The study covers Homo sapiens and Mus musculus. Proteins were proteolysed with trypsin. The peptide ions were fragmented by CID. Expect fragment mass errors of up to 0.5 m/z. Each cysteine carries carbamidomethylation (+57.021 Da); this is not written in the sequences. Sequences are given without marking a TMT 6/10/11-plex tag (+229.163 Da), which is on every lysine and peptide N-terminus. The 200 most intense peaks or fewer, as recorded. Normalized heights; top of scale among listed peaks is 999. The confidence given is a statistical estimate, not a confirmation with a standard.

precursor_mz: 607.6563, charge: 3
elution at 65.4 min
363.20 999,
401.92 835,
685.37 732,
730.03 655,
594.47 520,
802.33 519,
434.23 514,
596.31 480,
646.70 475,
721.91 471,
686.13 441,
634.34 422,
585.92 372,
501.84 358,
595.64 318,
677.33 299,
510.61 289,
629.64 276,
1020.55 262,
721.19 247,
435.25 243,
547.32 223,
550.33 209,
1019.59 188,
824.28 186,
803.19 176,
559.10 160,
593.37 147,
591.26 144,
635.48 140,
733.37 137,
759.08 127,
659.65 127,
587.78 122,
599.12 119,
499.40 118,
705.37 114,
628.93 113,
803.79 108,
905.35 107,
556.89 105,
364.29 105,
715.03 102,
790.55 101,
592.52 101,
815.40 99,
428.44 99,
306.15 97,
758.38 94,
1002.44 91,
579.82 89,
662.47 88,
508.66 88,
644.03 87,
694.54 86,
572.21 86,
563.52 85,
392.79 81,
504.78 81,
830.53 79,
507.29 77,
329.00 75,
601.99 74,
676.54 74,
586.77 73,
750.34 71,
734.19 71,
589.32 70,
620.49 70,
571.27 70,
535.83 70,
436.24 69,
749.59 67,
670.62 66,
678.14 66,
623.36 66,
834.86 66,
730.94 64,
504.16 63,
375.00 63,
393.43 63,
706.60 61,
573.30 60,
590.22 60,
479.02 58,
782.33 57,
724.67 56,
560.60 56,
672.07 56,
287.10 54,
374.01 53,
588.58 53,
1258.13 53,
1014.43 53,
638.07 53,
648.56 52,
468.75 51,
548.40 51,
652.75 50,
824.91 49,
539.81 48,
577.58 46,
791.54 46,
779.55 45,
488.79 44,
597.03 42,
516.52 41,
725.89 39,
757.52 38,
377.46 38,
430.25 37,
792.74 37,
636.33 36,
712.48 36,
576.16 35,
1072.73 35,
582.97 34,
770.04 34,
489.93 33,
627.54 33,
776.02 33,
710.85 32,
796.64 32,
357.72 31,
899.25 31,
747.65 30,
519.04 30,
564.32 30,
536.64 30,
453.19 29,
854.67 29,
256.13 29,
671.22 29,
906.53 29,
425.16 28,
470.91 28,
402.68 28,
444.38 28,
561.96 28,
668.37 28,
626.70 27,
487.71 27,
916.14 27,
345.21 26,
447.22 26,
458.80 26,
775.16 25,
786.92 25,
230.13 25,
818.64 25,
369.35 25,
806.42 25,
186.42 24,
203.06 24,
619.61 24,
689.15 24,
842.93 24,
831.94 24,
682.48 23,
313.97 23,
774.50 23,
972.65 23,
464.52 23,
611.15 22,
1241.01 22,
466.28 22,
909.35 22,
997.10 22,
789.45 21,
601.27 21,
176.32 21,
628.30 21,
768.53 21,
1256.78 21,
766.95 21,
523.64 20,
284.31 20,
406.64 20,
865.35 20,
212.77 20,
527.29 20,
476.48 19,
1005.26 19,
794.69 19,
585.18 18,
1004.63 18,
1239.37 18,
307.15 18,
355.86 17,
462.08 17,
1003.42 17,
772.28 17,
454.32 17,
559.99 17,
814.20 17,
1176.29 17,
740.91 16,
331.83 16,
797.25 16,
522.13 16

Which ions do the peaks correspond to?
306.15 y2 +MR, 363.20 y3 +G, 434.23 y4 +A, 547.32 y5 +L, 634.34 y6 +S, 705.37 y7 +A, 802.33 y8 +P, 401.92 y8++, 428.44 b2 +VV, 499.40 b3 +A, 733.37 b5 +FS, 790.55 b6 +G, 1019.59 b8 +DN, 510.61 b8++, 559.10 b9++ +P, 594.47 b10++ +A, 694.54 b12++ +SL, 730.03 b13++ +A, 758.38 b14++ +G, 824.28 b15++ +M, 628.93 b11-H2O++, 685.37 b12-H2O++, 364.29 y3 isotope, 548.40 y5 isotope, 635.48 y6 isotope, 734.19 b5 isotope, 791.54 b6 isotope, 803.19 y8 isotope

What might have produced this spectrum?
VVAFSGDNPASLAGMR
Confidence in the match: confident